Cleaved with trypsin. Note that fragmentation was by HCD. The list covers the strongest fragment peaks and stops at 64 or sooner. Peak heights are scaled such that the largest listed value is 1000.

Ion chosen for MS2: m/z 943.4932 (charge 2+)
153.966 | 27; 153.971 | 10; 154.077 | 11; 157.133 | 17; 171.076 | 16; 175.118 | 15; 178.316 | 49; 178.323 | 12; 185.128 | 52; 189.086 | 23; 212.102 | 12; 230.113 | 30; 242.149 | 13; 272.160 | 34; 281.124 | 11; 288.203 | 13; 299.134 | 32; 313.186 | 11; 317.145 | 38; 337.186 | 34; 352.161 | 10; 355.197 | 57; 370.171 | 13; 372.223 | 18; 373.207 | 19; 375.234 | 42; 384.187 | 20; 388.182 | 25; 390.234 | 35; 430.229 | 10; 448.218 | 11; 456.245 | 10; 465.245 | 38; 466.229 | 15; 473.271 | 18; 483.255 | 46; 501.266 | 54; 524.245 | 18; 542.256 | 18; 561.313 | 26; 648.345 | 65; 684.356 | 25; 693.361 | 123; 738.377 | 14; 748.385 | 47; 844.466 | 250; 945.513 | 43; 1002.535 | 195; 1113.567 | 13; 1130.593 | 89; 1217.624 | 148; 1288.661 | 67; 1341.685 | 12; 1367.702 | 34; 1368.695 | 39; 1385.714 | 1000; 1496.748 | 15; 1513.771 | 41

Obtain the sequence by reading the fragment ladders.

With m/z 943.4932 and charge 2+, the precursor has a neutral mass of 1884.972 Da.

The y-ion series, read from the C-terminus, with a start of 19.018 (water plus a proton):
y1 175.118: +156.100 = R
y2 288.203: +113.085 = L/I
y3 375.234: +87.031 = S
y4 561.313: +186.079 = W
y5 648.345: +87.032 = S
y7 844.466: +196.121 = a gap that may be P + V (this step gives no order)
y8 945.513: +101.047 = T
y9 1002.535: +57.022 = G
y10 1130.593: +128.058 = Q
y11 1217.624: +87.031 = S
y12 1288.661: +71.037 = A
y13 1385.714: +97.053 = P
y14 1513.771: +128.057 = Q
Subtracting the last y ion from MH+: 372.21 = an unassigned stretch

From a start of one proton (1.007), the b ions read from the N-terminal end:
b2 185.128: +184.121 = a gap that may be A + L/I (this step gives no order)
b3 272.160: +87.032 = S
b4 373.207: +101.047 = T
b5 501.266: +128.059 = Q

That gives {184.121}STQPASQGT{196.121}SWSLR; these steps do not settle the rest. Mass does not tell L from I, so L stands for either.

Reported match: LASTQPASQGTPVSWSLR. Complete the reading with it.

184.121 Da is LA, whose residues add up to 184.121.
196.121 Da is PV, whose residues add up to 196.121.
Calculated mass 1884.969 Da; observed 1884.972 Da.

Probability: 0.99
Peak assignments: 175.118 [y1], 288.203 [y2], 375.234 [y3], 561.313 [y4], 648.345 [y5], 844.466 [y7], 945.513 [y8], 1002.535 [y9], 1130.593 [y10], 1217.624 [y11], 1288.661 [y12], 1385.714 [y13], 693.361 [y13++], 1513.771 [y14], 185.128 [b2], 272.160 [b3], 373.207 [b4], 501.266 [b5], 1113.567 [y10-NH3], 1367.702 [y13-H2O], 1368.695 [y13-NH3], 684.356 [y13-H2O++], 1496.748 [y14-NH3], 748.385 [y14-H2O++], 355.197 [b4-H2O], 483.255 [b5-H2O], 738.377 [b8-H2O], 157.133 [a2], 473.271 [a5], 171.076 [int. ST-H2O], 189.086 [int. ST], 212.102 [int. TQ-H2O], 230.113 [int. TQ], 299.134 [int. STQ-H2O], 317.145 [int. STQ], 384.187 [int. QPAS], 388.182 [int. ASTQ], 542.256 [int. PASQGT]